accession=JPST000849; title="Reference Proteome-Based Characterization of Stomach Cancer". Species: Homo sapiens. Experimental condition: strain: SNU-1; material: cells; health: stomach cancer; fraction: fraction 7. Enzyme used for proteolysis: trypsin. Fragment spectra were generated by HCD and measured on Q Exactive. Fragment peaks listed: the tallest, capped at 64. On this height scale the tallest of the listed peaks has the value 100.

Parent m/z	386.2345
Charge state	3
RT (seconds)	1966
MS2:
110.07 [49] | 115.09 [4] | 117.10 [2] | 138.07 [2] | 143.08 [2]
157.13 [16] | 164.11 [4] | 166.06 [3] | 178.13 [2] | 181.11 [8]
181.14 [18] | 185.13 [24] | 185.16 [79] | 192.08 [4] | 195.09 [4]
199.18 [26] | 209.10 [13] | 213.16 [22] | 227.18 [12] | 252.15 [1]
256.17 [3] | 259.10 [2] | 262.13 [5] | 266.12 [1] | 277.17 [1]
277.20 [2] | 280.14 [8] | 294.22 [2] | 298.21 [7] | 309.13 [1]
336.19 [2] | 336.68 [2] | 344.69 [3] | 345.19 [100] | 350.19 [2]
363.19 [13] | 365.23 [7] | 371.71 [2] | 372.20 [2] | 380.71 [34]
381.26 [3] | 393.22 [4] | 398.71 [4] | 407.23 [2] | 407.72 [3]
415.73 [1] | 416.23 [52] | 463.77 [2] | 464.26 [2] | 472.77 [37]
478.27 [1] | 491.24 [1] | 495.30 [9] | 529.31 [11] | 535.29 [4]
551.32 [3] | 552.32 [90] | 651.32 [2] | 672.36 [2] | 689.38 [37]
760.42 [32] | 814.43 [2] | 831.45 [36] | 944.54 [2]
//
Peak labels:
181.14,y1 +R(+6)
294.22,y2 +L
381.26,y3 +S
495.30,y4 +N
552.32,y5 +G
689.38,y6 +H
345.19,y6^2
760.42,y7 +A
380.71,y7^2
831.45,y8 +A
416.23,y8^2
944.54,y9 +I
472.77,y9^2
529.31,y10^2 +L
213.16,b2 +VL
164.11,y1-17
277.20,y2-17
478.27,y4-17
535.29,y5-17
672.36,y6-17
336.19,y6-18^2
336.68,y6-17^2
371.71,y7-18^2
372.20,y7-17^2
814.43,y8-17
407.23,y8-18^2
407.72,y8-17^2
463.77,y9-18^2
464.26,y9-17^2
185.16,a2
115.09,internal AA-28
143.08,internal AA
157.13,internal IA-28
181.11,internal AH-28
185.13,internal IA
195.09,internal HG
199.18,internal LI-28
209.10,internal AH
227.18,internal LI
256.17,internal IAA
259.10,internal GNS
266.12,internal AHG
280.14,internal AAH
298.21,internal LIA
309.13,internal HGN
393.22,internal IAAH
110.07,imm. H
Plausible peptides: {"VLIAAHGNSLR(+6)": "confident"}
Calculated mass: 1155.6820 Da
Share of listed intensity explained: 93%
Backbone bonds with an ion: 10 of 10
Observed mass: 1155.682 Da
Residues whose order the peaks leave open: none